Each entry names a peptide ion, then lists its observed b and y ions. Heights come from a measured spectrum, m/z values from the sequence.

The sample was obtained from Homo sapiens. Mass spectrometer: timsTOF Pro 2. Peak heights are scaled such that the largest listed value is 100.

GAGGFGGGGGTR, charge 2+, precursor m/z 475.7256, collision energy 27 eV
- mz:243.1088 int:28.8 = b4
- mz:276.1666 int:20.6 = y2
- mz:333.1881 int:25.9 = y3
- mz:390.1772 int:20.0 = b5
- mz:390.2096 int:32.3 = y4
- mz:447.1987 int:5.9 = b6
- mz:447.2310 int:29.4 = y5
- mz:504.2525 int:44.1 = y6
- mz:561.2739 int:100.0 = y7
- mz:708.3423 int:54.1 = y8
- mz:765.3638 int:5.9 = y9
- mz:822.3853 int:52.9 = y10

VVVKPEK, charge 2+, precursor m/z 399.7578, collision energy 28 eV
- mz:276.1554 int:11.2 = y2
- mz:373.2082 int:100.0 = y3
- mz:501.3031 int:35.2 = y4
- mz:600.3715 int:24.6 = y5
- mz:652.4028 int:3.3 = b6
- mz:699.4399 int:26.6 = y6

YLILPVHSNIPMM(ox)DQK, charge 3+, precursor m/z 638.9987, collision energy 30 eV
- mz:275.1714 int:26.8 = y2
- mz:277.1547 int:22.8 = b2
- mz:383.1671 int:26.8 = y6++
- mz:390.1983 int:27.2 = y3
- mz:390.2387 int:30.7 = b3
- mz:503.3228 int:11.0 = b4
- mz:537.2337 int:18.4 = y4
- mz:608.7761 int:39.5 = y10++
- mz:658.3103 int:21.9 = y11++
- mz:668.2742 int:16.7 = y5
- mz:706.8367 int:100.0 = y12++
- mz:763.3787 int:25.0 = y13++
- mz:763.3989 int:10.1 = b13++
- mz:765.3270 int:9.2 = y6
- mz:819.9207 int:38.6 = y14++
- mz:820.9124 int:4.8 = b14++
- mz:876.4628 int:14.9 = y15++
- mz:878.4110 int:10.5 = y7
- mz:1079.4860 int:17.1 = y9
- mz:1216.5449 int:5.3 = y10